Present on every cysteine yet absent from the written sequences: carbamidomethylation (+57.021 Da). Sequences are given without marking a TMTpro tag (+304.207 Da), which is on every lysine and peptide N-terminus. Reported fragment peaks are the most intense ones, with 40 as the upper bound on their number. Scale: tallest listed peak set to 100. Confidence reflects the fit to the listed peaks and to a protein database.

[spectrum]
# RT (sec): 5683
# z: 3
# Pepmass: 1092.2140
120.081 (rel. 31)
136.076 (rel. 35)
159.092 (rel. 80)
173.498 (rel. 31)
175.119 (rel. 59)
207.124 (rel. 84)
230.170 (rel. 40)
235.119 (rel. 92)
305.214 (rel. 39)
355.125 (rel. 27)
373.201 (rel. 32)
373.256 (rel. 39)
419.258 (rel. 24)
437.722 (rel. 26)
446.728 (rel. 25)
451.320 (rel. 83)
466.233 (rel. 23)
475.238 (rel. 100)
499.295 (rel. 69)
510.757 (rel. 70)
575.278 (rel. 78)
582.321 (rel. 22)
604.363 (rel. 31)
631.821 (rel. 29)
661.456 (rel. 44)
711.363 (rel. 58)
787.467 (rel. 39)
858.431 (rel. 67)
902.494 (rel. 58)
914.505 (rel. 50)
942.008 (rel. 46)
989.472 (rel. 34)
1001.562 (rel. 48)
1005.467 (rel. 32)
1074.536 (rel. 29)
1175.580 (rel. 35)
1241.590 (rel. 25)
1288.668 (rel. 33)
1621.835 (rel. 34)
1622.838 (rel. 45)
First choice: NYEFM[Oxidation]WNPHLGYILTCPSNLGTGLR with an M+1 precursor
Confidence: highly likely, 90%
Mods: oxidation on M5; Chemical formula: C142[13C]7H222N36[15N]2O41S2; Monoisotopic mass: 3272.6072 Da; Neutral mass: 3273.620 Da (M+1 peak)
Matched peaks:
175.119 → y1+
914.505 → y9+
1074.536 → y10+
1175.580 → y11+
1288.668 → y12+
1621.835 → y15+
419.258 → b1+
582.321 → b2+
711.363 → b3+
858.431 → b4+
1005.467 → b5+
1241.590 → b7-CH4SO+
120.081 → imm F
136.076 → imm Y
159.092 → imm W
305.214 → intact tag
1622.838 → y15+ 13C

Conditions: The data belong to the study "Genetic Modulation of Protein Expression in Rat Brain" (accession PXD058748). The sample comes from Rattus norvegicus. Recorded for this sample: material: whole brain. Peptides were generated by digestion with trypsin. Tandem mass spectra were obtained on Orbitrap Fusion by means of HCD fragmentation.